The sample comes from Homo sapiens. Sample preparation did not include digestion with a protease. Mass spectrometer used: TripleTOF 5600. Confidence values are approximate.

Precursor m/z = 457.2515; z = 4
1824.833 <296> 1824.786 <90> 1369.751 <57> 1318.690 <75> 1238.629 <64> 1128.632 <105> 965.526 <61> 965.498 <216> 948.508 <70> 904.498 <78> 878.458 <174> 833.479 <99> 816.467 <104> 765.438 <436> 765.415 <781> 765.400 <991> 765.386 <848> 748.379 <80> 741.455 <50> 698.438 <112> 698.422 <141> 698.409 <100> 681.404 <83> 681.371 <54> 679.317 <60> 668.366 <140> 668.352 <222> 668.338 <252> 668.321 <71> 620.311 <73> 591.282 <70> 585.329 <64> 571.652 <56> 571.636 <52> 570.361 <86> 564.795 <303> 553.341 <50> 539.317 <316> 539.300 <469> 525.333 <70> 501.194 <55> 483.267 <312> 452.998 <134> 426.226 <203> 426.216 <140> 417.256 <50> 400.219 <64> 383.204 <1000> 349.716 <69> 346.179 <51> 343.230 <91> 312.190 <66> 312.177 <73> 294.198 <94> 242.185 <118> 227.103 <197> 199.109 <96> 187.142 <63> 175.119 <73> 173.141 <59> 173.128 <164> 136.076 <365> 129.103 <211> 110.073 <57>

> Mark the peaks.
y6 2+ 383.204 | y6 765.400 | y4 539.300 | Imm-Y 136.076 | y8 2+ 483.267 | y9 2+ 564.795 | y5 668.352 | internal PE 227.103 | b6 698.422 | y3 426.216 | p-NH3 4+ 452.998 | b2 242.185 | internal PE-CO 199.109 | b3 343.230 | b5 570.361 | b6-NH3 681.404 | y6-NH3 748.379 | y1 175.119 | y2 312.177 | y10-NH3 2+ 620.311 | b8 948.508 | b6 2+ 349.716 | y10-H2O 1238.629 | y8 965.526 | Imm-H 110.073 | y14 3+ 571.636 | b5-NH3 553.341

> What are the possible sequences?
#1 LKTLNQYSIPEINHR (almost certain)

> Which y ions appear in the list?
y1, y2, y3, y4, y5, y6, y8, y9 and y14.

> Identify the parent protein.
Carbohydrate sulfotransferase 11 (CHST11, Q9NPF2), residues 161 to 175.

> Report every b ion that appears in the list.
b2, b3, b5, b6 and b8.

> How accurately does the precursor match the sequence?
Theoretical m/z 457.2534; mass error -4.2 ppm.